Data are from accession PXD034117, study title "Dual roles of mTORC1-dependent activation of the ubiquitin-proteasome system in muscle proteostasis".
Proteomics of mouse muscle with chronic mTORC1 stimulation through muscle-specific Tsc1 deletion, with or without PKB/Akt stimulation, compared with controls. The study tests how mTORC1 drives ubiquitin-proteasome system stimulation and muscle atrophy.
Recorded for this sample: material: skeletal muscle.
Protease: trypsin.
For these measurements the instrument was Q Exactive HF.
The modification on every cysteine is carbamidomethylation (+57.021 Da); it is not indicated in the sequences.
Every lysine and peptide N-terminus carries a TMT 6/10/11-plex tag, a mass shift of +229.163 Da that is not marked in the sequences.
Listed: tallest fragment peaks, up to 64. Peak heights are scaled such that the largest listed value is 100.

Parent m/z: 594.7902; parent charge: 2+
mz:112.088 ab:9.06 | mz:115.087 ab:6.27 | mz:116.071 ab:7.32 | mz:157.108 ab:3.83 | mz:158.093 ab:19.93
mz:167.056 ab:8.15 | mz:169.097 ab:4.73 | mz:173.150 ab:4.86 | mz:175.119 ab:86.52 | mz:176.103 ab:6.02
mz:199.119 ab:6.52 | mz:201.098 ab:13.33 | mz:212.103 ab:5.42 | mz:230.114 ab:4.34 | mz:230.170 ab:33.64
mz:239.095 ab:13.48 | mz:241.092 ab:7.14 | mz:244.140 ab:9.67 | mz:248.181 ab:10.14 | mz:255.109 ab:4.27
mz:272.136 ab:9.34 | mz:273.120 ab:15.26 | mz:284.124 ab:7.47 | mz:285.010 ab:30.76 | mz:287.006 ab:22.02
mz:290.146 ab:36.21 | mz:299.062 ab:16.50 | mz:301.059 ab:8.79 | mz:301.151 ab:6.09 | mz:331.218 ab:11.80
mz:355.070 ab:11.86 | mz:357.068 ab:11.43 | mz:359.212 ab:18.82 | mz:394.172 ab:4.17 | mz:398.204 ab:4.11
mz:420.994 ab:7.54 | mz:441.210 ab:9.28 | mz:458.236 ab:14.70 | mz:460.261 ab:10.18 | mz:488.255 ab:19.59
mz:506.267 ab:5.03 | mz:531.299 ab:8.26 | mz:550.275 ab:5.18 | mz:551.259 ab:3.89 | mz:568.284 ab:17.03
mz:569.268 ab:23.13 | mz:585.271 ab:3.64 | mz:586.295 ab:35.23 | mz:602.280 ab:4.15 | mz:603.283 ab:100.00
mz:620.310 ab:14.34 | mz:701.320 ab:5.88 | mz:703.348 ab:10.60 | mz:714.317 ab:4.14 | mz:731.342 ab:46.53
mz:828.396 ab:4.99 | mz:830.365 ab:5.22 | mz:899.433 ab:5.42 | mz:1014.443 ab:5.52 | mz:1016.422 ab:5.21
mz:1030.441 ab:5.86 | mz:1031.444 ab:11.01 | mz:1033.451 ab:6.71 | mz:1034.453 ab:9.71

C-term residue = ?
R = arginine.

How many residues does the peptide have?
It has 8 residues.

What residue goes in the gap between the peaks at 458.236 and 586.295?
Here the gap is 128.059, a match for glutamine (Q) with its residue mass of 128.059.

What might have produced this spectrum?
#1 EEDQPADR - 99%

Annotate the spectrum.
112.088 immonium R-17
157.108 y1-18
158.093 y1-17
169.097 int(PA)
175.119 y1
230.170 tag ion
272.136 y2-18
273.120 y2-17
284.124 int(PAD)
290.146 y2
331.218 a1
359.212 b1
441.210 y4-17
458.236 y4
460.261 a2
488.255 b2
568.284 y5-18
569.268 y5-17
585.271 b3-18
586.295 y5
603.283 b3
701.320 y6
703.348 a4
714.317 b4-17
731.342 b4
828.396 b5
830.365 y7
899.433 b6

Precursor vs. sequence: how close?
The computed m/z is 594.7883; the error is therefore +3.1 ppm.